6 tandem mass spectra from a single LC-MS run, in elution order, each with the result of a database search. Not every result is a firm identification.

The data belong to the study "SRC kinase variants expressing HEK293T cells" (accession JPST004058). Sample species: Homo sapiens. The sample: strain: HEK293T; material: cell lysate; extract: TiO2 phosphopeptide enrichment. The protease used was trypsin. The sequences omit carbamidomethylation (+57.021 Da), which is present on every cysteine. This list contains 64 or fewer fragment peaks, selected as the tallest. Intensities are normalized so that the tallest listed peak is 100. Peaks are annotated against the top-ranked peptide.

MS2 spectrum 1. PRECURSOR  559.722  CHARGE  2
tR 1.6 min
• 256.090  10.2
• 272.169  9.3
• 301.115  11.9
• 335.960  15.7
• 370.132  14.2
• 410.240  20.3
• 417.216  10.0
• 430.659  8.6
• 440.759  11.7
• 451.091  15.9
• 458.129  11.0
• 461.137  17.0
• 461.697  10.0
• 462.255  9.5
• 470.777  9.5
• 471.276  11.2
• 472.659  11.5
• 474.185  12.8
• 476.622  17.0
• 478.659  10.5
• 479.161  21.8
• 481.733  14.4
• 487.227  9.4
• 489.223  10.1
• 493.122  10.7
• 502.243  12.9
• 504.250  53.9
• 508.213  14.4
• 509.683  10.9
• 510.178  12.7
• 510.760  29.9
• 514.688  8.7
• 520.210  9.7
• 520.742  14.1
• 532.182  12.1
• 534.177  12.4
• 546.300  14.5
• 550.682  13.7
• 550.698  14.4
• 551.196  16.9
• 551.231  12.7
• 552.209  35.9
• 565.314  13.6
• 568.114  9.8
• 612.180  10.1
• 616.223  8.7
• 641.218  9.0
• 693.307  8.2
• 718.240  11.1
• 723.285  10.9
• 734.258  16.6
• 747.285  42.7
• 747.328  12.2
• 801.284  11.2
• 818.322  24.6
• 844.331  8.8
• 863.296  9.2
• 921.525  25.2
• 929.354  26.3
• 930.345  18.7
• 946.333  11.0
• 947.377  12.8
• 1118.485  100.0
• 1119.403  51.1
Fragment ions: 301.12 is b3, 417.22 is y4, 474.19 is y8++, 487.23 is y5-NH3, 504.25 is y5, 747.29 is y6, 818.32 is y7, 929.35 is y8-H2O, 930.35 is y8-NH3
Proposed peptide: GNEAY(+79.97)SGNAR
Reliability: 99%
Matched intensity: 20%
Backbone bonds with an ion: 5 of 9
Species: Homo sapiens

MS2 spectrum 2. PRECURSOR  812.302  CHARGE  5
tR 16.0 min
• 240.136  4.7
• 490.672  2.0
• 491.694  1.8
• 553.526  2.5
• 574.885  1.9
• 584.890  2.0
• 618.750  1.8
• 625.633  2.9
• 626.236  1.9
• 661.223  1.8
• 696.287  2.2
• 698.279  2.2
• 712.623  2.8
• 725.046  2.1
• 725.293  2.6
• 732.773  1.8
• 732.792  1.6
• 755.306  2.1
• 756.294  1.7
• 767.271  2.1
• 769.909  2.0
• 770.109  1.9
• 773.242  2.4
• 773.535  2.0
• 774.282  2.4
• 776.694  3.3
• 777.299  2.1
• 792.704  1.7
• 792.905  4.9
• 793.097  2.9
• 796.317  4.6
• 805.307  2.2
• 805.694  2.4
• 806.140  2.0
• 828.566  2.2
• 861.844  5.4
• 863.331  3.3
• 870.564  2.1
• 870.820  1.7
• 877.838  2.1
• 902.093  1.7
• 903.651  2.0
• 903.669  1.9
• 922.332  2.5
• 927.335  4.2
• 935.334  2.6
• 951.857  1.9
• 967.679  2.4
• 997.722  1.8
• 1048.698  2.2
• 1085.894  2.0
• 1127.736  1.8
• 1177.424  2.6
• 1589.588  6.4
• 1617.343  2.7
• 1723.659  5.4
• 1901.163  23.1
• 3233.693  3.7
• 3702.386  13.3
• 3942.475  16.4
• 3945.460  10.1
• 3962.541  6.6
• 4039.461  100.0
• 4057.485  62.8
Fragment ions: 240.14 is b2-NH3, 491.69 is y8-H2O++, 574.89 is y14+++, 732.77 is b12-H3PO4++, 773.24 is b12-NH3++, 792.70 is precursor-H3PO4^5, 792.91 is precursor-H3PO4^5 isotope, 796.32 is y13++, 861.84 is y14++, 863.33 is y7, 903.67 is b22+++, 922.33 is b15-H2O++, 1589.59 is y26++, 1901.16 is y31++, 4057.49 is precursor
Proposed peptide: QKPES(+79.97)DDDS(+79.97)DRENKGEDTEMQNDSFHSDSHM(+15.99)DR
Reliability: 40%
Also possible: QKPES(+79.97)DDDSDRENKGEDT(+79.97)EMQNDSFHSDSHM(+15.99)DR, probability 15%
The fragments leave the site open.

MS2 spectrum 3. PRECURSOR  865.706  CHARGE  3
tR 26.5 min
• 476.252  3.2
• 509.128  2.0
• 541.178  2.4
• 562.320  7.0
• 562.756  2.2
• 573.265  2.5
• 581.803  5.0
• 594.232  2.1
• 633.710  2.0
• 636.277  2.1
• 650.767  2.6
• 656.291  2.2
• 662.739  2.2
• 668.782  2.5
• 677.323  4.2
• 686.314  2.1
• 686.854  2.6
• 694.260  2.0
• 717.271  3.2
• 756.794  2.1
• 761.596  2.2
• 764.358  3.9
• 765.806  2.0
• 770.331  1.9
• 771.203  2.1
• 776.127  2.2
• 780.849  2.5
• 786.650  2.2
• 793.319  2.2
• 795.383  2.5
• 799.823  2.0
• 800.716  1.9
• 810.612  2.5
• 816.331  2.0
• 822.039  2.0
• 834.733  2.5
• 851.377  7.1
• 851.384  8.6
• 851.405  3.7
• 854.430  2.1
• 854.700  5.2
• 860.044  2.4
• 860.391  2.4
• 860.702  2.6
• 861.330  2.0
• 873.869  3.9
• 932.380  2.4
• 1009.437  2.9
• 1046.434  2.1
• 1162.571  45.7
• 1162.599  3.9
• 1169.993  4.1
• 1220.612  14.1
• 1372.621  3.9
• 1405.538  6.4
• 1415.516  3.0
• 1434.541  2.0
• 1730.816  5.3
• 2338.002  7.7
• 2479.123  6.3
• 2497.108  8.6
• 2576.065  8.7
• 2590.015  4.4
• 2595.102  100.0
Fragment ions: 573.27 is y5-NH3, 677.32 is y6, 686.85 is y13++, 717.27 is b12++, 756.79 is b13-H2O++, 764.36 is y7, 765.81 is b13++, 770.33 is b7-H3PO4, 816.33 is b14++, 851.38 is y8, 860.04 is precursor-NH3+++, 1162.57 is y11, 1415.52 is b12-H2O, 2338.00 is y21, 2595.10 is precursor
Proposed peptide: EQGT(+79.97)ESRSST(+79.97)PLPTISSSAENTR
Reliability: 25%
Also possible: EQGTES(+79.97)RSST(+79.97)PLPTISSSAENTR, probability 15%; EQGTESRS(+79.97)ST(+79.97)PLPTISSSAENTR, probability 10%; EQGTESRSS(+79.97)T(+79.97)PLPTISSSAENTR, probability 10%
The fragments leave the site open.

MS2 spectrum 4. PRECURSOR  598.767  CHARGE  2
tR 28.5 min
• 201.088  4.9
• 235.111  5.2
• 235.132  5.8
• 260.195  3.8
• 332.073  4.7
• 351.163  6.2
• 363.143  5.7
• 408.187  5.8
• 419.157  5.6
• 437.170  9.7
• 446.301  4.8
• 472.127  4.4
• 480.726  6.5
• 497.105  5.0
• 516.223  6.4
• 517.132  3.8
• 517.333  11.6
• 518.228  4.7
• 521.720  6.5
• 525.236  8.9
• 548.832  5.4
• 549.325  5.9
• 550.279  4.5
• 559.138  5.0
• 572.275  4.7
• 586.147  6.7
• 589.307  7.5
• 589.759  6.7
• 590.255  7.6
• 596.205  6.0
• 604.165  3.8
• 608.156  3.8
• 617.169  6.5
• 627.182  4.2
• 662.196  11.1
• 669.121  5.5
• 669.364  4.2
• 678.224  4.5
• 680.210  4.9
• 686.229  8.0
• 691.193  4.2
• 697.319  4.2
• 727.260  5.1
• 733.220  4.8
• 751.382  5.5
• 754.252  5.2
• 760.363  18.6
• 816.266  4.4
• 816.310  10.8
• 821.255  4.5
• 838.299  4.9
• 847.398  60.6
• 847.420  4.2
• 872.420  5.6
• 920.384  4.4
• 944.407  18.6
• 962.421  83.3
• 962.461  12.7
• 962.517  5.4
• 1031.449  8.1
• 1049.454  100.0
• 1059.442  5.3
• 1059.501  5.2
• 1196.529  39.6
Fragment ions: 235.11 is b2, 260.20 is y2, 419.16 is b4-H2O, 437.17 is b4, 446.30 is y4, 516.22 is y9-H2O++, 517.13 is internal DSY(+79.97)A, 517.33 is y5, 525.24 is y9++, 589.76 is precursor-H2O++, 590.26 is precursor-NH3++, 662.20 is b5-H2O, 733.22 is b6-H2O, 760.36 is y6, 847.40 is y7, 944.41 is y8-H2O, 962.42 is y8, 1031.45 is y9-H2O, 1049.45 is y9, 1196.53 is precursor
Proposed peptide: FSDSY(+79.97)ASVIK
Reliability: 99%
Matched intensity: 63%
Backbone bonds with an ion: 7 of 9
Species: Homo sapiens

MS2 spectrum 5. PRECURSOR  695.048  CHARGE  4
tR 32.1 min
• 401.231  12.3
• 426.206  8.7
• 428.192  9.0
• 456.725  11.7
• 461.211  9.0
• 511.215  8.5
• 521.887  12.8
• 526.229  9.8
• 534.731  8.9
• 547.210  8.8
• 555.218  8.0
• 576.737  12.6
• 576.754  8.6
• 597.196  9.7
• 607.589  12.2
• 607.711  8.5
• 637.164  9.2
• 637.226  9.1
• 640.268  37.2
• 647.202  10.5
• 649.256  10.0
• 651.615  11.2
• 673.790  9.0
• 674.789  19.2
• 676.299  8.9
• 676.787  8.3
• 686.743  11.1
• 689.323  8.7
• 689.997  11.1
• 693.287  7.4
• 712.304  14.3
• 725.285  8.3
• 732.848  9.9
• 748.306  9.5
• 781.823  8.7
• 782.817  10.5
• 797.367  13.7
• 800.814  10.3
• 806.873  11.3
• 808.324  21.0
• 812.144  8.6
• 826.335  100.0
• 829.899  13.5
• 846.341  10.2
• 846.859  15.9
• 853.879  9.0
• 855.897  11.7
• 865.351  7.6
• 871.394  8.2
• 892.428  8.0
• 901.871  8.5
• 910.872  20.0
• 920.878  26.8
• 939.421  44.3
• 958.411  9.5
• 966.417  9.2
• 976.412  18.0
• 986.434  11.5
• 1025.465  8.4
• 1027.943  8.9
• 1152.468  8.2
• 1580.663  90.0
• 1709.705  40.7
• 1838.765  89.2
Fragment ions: 461.21 is b9-H2O++, 526.23 is b10-NH3++, 534.73 is b10++, 640.27 is b6, 673.79 is y11++, 693.29 is b7-H2O, 781.82 is y13-H2O++, 808.32 is b8-H2O, 826.34 is b8, 846.34 is y14-H2O++, 846.86 is y14-NH3++, 910.87 is y15-H2O++, 939.42 is b9, 966.42 is y8, 976.41 is y16++, 1580.66 is y13, 1709.71 is y14, 1838.77 is y15
Proposed peptide: TAHNSEADLEESFNEHELEPSS(+79.97)PK
Reliability: 60%
Also possible: TAHNSEADLEESFNEHELEPS(+79.97)SPK, probability 25%
The fragments leave the site open.
Species: Homo sapiens

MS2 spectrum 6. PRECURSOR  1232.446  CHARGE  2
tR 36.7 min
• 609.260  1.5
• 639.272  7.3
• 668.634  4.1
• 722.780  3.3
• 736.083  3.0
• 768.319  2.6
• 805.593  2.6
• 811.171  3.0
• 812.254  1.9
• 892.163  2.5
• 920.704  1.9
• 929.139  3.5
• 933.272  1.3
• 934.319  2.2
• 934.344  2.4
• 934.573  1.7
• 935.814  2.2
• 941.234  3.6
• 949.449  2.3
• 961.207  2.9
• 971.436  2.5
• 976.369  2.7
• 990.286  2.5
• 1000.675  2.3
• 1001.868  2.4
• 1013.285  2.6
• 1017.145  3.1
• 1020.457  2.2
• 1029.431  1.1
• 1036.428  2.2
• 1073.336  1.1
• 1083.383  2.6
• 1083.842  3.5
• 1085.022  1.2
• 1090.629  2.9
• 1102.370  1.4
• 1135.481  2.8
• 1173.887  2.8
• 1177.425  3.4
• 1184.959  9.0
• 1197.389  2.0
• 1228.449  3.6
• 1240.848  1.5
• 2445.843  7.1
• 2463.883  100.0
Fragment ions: 639.27 is y5, 768.32 is y6, 1029.43 is y8, 2463.88 is precursor
Proposed peptide: NFTMDTESS(+79.97)VY(+79.97)NFEGEDYR
Reliability: 15%
Also possible: NFTMDTES(+79.97)SVY(+79.97)NFEGEDYR, probability 10%; NFT(+79.97)MDTESS(+79.97)VYNFEGEDYR, probability 5%; NFTMDTES(+79.97)S(+79.97)VYNFEGEDYR, probability 5%
The fragments leave the site open.